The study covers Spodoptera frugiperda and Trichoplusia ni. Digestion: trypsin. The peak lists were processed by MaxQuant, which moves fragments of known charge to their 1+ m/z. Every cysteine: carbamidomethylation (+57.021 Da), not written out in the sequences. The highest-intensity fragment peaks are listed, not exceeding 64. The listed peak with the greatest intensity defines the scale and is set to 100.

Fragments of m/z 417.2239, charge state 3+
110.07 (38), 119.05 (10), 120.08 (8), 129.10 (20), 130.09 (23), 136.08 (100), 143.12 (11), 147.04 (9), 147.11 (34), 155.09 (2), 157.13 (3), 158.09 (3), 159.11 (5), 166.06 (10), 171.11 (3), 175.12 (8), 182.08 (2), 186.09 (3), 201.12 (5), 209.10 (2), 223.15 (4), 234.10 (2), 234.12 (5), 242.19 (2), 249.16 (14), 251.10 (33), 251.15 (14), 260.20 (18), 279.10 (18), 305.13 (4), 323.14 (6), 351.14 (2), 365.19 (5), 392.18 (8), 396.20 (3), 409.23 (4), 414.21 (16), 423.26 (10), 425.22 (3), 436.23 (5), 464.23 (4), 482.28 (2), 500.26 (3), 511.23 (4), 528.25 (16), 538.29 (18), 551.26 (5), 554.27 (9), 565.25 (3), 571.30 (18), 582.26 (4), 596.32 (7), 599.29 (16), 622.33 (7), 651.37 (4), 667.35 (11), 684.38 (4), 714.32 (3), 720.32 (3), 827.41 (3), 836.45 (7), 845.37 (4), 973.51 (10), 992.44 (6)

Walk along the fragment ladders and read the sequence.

The precursor ion (m/z 417.2239, charge 3+) has a neutral mass of 1248.650 Da.

The y series is read from the C-terminus and starts from water plus a proton (19.018):
y1 147.11: +128.09 = K
y2 260.20: +113.09 = L/I
y3 423.26: +163.06 = Y
y4 538.29: +115.03 = D
y5 651.37: +113.08 = L/I
y7 836.45: +185.08 = perhaps A + N, or G + Q (order unknown)
y8 973.51: +137.06 = H
Gap from the last y ion to MH+: 276.15 = perhaps L/I + Y (order unknown)

b ions: N-terminus first, starting mass one proton (1.007):
b ion 414.21: +413.20 = a gap (residues unknown)
b ion 528.25: +114.04 = N
b ion 599.29: +71.04 = A
b ion 827.41: +228.12 = perhaps D + L/I, or E + V (order unknown)
MH+ minus water minus the last b ion: 404.24 = a gap (residues unknown)

Sequence with mass gaps: [276.15]HNALDYLK. I and L are not distinguished.

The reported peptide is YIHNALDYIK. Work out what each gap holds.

- YI: calculated 276.147, observed 276.15
Peptide mass: 1248.650 Da (calculated).

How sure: 99%
Annotated peaks:
| m/z | ion |
|---|---|
| 147.11 | y1 |
| 260.20 | y2 |
| 423.26 | y3 |
| 538.29 | y4 |
| 651.37 | y5 |
| 836.45 | y7 |
| 973.51 | y8 |
| 414.21 | b3 |
| 528.25 | b4 |
| 599.29 | b5 |
| 827.41 | b7 |
| 129.10 | y1-H2O |
| 130.09 | y1-NH3 |
| 242.19 | y2-H2O |
| 396.20 | b3-H2O |
| 511.23 | b4-NH3 |
| 249.16 | a2 |
| 500.26 | a4 |
| 571.30 | a5 |
| 158.09 | NA-CO internal |
| 186.09 | NA internal |
| 223.15 | IH-CO internal |
| 251.10 | DY-CO internal |
| 251.15 | IH internal |
| 279.10 | DY internal |
| 323.14 | HNA internal |
| 365.19 | IHN internal |
| 392.18 | LDY internal |
| 436.23 | IHNA internal |
| 110.07 | H immonium |
| 136.08 | Y immonium |